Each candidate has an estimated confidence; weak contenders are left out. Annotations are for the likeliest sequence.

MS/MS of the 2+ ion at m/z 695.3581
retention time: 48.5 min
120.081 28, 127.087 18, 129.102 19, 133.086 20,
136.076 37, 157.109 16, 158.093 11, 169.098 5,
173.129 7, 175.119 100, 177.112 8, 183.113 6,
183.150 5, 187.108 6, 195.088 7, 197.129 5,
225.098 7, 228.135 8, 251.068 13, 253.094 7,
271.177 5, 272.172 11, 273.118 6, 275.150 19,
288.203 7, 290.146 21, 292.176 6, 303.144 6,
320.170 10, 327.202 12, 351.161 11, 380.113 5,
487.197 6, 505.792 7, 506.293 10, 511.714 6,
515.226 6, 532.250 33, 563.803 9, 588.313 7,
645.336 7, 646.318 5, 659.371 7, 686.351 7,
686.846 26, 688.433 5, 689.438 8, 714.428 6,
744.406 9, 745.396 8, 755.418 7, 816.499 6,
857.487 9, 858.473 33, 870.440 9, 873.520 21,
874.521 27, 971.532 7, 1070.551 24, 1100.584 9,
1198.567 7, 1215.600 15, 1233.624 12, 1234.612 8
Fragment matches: 136.076 imm(Y), 157.109 y1-H2O, 158.093 y1-NH3, 175.119 y1, 228.135 internal LN, 273.118 y2-NH3, 290.146 y2, 292.176 a2, 303.144 b2-NH3, 320.170 b2, 327.202 internal VLN, 515.226 b4-NH3, 532.250 b4, 645.336 b5, 646.318 y5, 686.351 parent-H2O^2, 686.846 parent-NH3^2, 744.406 b6, 745.396 y6, 857.487 b7, 858.473 y7, 971.532 b8, 1070.551 y9, 1100.584 b9, 1198.567 b10-NH3, 1215.600 b10, 1233.624 y10
ID: RYPDLVLNEDR - confident, 99%
Mods: none | Backbone bonds with an ion: 9 of 10 | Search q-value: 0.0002 | Species: Echinicola pacifica | Order not shown by the fragments: P3-D4

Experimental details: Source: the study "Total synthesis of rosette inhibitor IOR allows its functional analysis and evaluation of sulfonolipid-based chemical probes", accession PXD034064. Protease for the digest: trypsin.